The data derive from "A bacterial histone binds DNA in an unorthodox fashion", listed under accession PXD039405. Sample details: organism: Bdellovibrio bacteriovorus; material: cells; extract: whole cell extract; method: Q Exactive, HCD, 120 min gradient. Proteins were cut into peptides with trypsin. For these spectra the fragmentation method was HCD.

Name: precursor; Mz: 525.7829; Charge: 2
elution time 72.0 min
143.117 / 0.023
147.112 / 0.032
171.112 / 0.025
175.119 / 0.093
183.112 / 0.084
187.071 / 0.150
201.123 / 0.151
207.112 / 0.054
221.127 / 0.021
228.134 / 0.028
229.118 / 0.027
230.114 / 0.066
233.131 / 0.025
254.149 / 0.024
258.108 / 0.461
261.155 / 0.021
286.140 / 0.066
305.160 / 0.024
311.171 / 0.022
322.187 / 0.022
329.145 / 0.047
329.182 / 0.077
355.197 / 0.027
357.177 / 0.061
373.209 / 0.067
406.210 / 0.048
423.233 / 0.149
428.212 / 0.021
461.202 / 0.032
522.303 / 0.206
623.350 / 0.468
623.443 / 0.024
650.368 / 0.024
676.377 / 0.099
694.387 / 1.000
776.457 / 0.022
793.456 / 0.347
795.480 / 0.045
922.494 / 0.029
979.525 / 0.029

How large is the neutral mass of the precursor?
The m/z less the proton mass (1.00728), all multiplied by 2, is 1049.551 Da.

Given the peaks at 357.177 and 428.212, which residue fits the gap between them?
The distance between the peaks is 71.035, which fits the residue mass of alanine (A), 71.037.

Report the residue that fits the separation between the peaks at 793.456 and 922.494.
For a gap of 129.038, the match is glutamate (E), with residue mass 129.043.

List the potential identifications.
AGEVATVTFR (prob. 99%)

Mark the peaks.
y6 (694.387) | y5 (623.350) | b3 (258.108) | y7 (793.456) | y4 (522.303) | internal-TV (201.123) | internal-GE (187.071) | y3 (423.233) | y6-H2O (676.377) | y1 (175.119) | internal-TV-H2O (183.112) | a4 (329.182) | internal-ATVT (373.209) | internal-GEV (286.140) | a3 (230.114) | b4 (357.177) | y3-NH3 (406.210) | y8 (922.494) | y9 (979.525) | internal-EV (229.118) | internal-VA (171.112) | y2-NH3 (305.160) | internal-VA-CO (143.117) | y2 (322.187) | b5 (428.212)

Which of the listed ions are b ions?
b3, b4 and b5.

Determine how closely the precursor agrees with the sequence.
Since the calculated m/z is 525.7826, the error works out to +0.7 ppm.